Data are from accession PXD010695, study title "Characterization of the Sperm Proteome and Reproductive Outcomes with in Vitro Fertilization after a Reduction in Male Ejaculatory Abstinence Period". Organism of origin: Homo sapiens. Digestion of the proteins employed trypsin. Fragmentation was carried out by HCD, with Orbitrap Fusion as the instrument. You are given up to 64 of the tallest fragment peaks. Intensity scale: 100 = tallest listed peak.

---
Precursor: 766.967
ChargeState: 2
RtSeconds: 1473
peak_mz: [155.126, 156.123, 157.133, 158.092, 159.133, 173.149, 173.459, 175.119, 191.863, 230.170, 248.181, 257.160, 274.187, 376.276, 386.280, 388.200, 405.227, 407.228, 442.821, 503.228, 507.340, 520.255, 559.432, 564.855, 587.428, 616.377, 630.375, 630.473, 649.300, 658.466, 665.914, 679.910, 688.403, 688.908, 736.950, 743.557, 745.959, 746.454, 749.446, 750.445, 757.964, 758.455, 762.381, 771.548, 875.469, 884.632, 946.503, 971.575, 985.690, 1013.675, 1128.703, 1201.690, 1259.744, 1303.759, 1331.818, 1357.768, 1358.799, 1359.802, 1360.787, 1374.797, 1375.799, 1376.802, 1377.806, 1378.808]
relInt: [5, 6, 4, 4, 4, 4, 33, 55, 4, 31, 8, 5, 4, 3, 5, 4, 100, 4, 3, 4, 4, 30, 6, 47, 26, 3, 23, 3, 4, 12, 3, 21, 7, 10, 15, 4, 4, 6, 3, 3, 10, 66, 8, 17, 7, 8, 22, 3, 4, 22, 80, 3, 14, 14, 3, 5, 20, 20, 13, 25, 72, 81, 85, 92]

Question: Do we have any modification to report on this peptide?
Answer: Yes. On the peptide: a TMT 6/10/11-plex tag on the N-terminus and a TMT 6/10/11-plex tag on K1.

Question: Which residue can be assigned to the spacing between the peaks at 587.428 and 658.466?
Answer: The gap is 71.038, which matches alanine (A), residue mass 71.037.

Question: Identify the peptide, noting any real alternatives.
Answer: [+229.1629]-K[+229.1629]AILEDMVR (99%)

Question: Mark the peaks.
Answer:
405.227,y3
1128.703,b6
758.455,prec-17^2+
175.119,y1
564.855,b6^2+
230.170,cleaved tag
520.255,y4
587.428,b1
630.375,b7^2+
1013.675,b5
946.503,y8
679.910,b8^2+
771.548,b3
1259.744,b7
658.466,b2
757.964,prec-18^2+
884.632,b4
762.381,y6
875.469,y7
559.432,a1
257.160,y2-17
507.340,b5^2+
388.200,y3-17
503.228,y4-17
743.557,a3
649.300,y5
274.187,y2
158.092,y1-17
630.473,a2
442.821,b4^2+

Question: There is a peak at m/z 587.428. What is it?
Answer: The ion b1 accounts for m/z 587.428: the first residue (K), charge 1+.

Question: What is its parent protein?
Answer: Long-chain-fatty-acid--CoA ligase 1 (ACSL1, P33121), residues 632 to 640; number of other genes with the same peptide: 1.